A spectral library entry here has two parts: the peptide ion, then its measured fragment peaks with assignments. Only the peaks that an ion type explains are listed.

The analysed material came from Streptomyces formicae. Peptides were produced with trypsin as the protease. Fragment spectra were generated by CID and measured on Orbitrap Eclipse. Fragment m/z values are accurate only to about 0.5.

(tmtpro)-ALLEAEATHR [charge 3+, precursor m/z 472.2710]
175.08 9 y1+
298.19 17 y5-H2O++
307.14 9 y5++
312.15 25 y2+
342.67 50 y6++
366.21 50 b4++
376.22 14 b1+
401.75 49 b5++
407.20 28 y7++
413.23 51 y3+
414.14 9 y3+ iso1
463.77 5 y8++
484.28 69 y4+
485.27 13 y4+ iso1
489.35 89 b2+
490.36 13 b2+ iso1
501.87 8 b7++
602.48 100 b3+
603.42 21 b3+ iso1
611.86 7 b9-H2O++
613.36 67 y5+
614.23 16 y5+ iso1
620.87 14 b9++
666.34 7 y6-H2O+
684.37 69 y6+
685.35 20 y6+ iso1
731.49 93 b4+
732.49 23 b4+ iso1
795.45 6 y7-H2O+
802.54 25 b5+
803.51 6 b5+ iso1
813.37 21 y7+
814.40 6 y7+ iso1
931.60 7 b6+
Assignment confidence: 99%

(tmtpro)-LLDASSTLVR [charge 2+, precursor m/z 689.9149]
390.30 7 a1+
418.29 31 b1+
488.33 6 y4+
531.37 12 b2+
646.46 87 b3+
647.43 6 b3+ iso1
662.37 6 y6+
680.85 31 precursor-H2O++
733.38 100 y7+
734.29 12 y7+ iso1
804.55 5 b5+
848.45 17 y8+
849.49 4 y8+ iso1
891.52 4 b6+
961.52 45 y9+
974.46 7 b7-H2O+
992.58 8 b7+
1105.67 9 b8+
1204.67 19 b9+
1205.70 5 b9+ iso1
Assignment confidence: 99%

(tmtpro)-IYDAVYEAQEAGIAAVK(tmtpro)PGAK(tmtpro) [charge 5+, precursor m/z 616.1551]
338.72 46 y4++
451.32 17 y1+
522.37 8 y2+
579.30 6 y3+
604.38 10 y6++
639.93 7 y7++
675.61 10 y8++
676.41 100 y4+
677.39 34 y4+ iso1
767.44 23 b4+
864.45 8 b13++
866.52 33 b5+
867.51 15 b5+ iso1
Assignment confidence: 99%

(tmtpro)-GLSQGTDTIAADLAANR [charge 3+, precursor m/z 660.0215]
289.16 12 y2+
360.21 36 y3+
361.19 5 y3+ iso1
431.24 27 y4+
432.26 6 y4+ iso1
475.37 5 b2+
523.76 18 b8-H2O++
532.79 28 b8++
544.39 20 y5+ or b3-H2O+
565.82 5 y11++
580.36 100 b9-H2O++
589.32 48 b9++
624.82 78 b10++
642.36 9 y6-NH3+
651.32 6 b11-H2O++
717.78 13 b12++
730.37 27 y7+
731.44 9 y7+ iso1
774.41 35 b13++
801.42 70 y8+
802.43 21 y8+ iso1
809.91 70 b14++
845.46 20 b15++
914.54 7 y9+
1046.57 7 b8-H2O+
1064.53 7 b8+
Assignment confidence: 99%

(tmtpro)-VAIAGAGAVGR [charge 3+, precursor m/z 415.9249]
175.08 5 y1+
232.10 13 y2+
265.60 5 y6++
294.15 14 y7++
313.16 9 y3-H2O+
329.65 25 y8++
331.16 22 y3+
358.73 65 b5++
394.23 98 b6++
402.25 21 y4+
409.97 16 precursor-H2O+++
422.73 14 b7++
459.23 100 y5+
460.22 14 y5+ iso1
475.31 6 b2+
507.82 23 b9++
530.28 8 y6+
536.40 4 b10++
587.28 26 y7+
588.40 30 b3+
631.43 40 a4+
658.44 4 y8+
659.45 12 b4+
716.50 15 b5+
Assignment confidence: 99%